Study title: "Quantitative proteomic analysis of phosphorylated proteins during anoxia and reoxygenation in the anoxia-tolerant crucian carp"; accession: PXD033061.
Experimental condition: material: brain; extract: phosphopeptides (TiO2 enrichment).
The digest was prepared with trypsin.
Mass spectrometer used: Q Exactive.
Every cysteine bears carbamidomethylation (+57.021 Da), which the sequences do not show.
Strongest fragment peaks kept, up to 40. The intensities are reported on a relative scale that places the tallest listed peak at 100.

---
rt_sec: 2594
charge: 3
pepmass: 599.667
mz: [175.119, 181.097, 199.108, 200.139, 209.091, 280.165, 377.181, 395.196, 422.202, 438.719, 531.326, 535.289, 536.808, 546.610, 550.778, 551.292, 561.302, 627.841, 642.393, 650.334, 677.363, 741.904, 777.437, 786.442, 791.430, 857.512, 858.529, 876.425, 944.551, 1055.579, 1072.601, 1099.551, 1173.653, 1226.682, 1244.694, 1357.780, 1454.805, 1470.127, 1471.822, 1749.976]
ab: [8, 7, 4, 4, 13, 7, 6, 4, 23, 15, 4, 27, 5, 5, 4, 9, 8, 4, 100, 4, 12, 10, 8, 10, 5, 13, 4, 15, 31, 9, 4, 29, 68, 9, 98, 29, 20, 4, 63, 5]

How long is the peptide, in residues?
Residue count: 17.

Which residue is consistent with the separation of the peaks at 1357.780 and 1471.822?
The gap is 114.042, which matches asparagine (N), residue mass 114.043.

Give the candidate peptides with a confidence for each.
EPVNLATQSSKPGTLVR
Estimated confidence: 99%
Not ruled out: none

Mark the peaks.
y1 = 175.12, a2 = 199.11, b2-H2O = 209.09, b4-H2O = 422.20, b5-H2O = 535.29, y10++ = 536.81, y6 = 642.39, y15-NH3++ = 777.44, y8 = 857.51, y9 = 944.55, y10-NH3 = 1055.58, y10 = 1072.60, y11 = 1173.65, y12-H2O = 1226.68, y12 = 1244.69, y13 = 1357.78, y14-NH3 = 1454.81, y14 = 1471.82

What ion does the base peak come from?
The annotation at m/z 642.393 is y6, which stands for the last 6 residues (PGTLVR), charge 1+.

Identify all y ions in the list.
y1, y6, y8, y9, y10, y11, y12, y13 and y14.

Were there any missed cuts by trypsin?
None were missed.

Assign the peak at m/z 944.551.
Peak m/z 944.551 -> y9: the last 9 residues (SSKPGTLVR), charge 1+.